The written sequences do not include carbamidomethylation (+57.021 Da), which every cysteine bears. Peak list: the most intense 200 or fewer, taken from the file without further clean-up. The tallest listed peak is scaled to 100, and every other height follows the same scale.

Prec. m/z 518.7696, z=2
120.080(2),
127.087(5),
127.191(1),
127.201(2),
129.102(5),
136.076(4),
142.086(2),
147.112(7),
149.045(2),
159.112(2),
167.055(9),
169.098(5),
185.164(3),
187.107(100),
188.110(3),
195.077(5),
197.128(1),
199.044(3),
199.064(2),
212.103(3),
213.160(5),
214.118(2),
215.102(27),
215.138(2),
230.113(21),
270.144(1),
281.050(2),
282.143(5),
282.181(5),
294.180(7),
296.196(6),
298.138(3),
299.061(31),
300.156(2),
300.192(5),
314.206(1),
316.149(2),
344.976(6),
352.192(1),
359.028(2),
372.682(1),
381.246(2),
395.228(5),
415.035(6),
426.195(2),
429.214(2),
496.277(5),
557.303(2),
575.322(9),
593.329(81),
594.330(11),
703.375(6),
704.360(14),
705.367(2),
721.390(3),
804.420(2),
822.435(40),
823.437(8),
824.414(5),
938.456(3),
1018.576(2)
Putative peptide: DVTQPTTFK, probability 0.99
Formula: C46H73N11O16
Theoretical neutral mass: 1035.5237 Da
Precursor error: +0.9 ppm
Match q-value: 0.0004
Precursor neutral mass: 1035.525 Da
Cleavage: one end was not made by the enzyme
What each peak is: 120.08 is F immonium | 129.10 is y1-H2O | 147.11 is y1 | 187.11 is a2 | 188.11 is a2 13C | 212.10 is int. TQ-H2O | 215.10 is b2 | 230.11 is int. TQ | 282.14 is int. PTT-H2O | 294.18 is y2 | 298.14 is b3-H2O | 300.16 is int. PTT | 316.15 is b3 | 352.19 is y6-H2O++ | 395.23 is y3 | 426.20 is b4-H2O | 496.28 is y4 | 575.32 is y5-H2O | 593.33 is y5 | 594.33 is y5 13C | 703.38 is y6-H2O | 704.36 is y6-NH3 | 705.37 is y6-NH3 13C | 721.39 is y6 | 804.42 is y7-H2O | 822.44 is y7 | 823.44 is y7 13C

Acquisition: Enzyme used for proteolysis: trypsin. Fragmentation was carried out by HCD.